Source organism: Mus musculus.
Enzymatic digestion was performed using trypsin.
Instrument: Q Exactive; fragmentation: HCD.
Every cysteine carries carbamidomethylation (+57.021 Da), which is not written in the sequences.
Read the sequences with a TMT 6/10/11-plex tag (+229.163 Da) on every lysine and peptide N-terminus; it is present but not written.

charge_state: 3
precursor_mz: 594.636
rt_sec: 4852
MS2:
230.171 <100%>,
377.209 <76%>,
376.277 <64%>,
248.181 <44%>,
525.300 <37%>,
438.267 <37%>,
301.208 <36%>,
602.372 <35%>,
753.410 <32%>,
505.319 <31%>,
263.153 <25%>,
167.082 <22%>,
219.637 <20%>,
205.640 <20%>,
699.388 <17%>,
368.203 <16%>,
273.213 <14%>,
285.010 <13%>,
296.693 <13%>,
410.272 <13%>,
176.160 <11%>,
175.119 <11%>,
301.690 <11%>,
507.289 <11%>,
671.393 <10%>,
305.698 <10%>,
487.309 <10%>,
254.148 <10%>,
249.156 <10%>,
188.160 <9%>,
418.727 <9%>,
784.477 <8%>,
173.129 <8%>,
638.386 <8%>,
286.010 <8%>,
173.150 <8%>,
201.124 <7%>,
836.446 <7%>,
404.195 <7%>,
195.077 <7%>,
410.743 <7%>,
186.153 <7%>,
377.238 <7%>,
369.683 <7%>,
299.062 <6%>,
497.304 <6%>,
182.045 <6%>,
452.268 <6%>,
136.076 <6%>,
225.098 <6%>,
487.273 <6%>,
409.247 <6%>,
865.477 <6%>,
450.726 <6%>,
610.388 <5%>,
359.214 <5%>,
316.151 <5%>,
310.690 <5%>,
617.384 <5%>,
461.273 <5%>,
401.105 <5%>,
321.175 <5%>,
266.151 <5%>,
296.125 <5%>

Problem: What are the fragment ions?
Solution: 173.129 is internal SL-CO, 201.124 is internal SL, 219.637 is b2++, 225.098 is internal HS, 230.171 is intact tag, 254.148 is b3-H2O++, 263.153 is b3++, 273.213 is a1, 301.208 is b1, 301.690 is y3++, 310.690 is b4-H2O++, 316.151 is internal SLD, 368.203 is b5-H2O++, 376.277 is y1, 377.209 is b5++, 410.272 is a2, 438.267 is b2, 450.726 is b6++, 487.309 is y2-H2O, 497.304 is a3, 505.319 is y2, 507.289 is b3-H2O, 525.300 is b3, 602.372 is y3, 610.388 is a4, 638.386 is b4, 671.393 is y4-H3PO4, 753.410 is b5, 784.477 is y5-H3PO4, 836.446 is b6-CH4SO

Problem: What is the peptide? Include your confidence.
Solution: AHSLDM(ox)LS(ph)PEK (very high, 99%)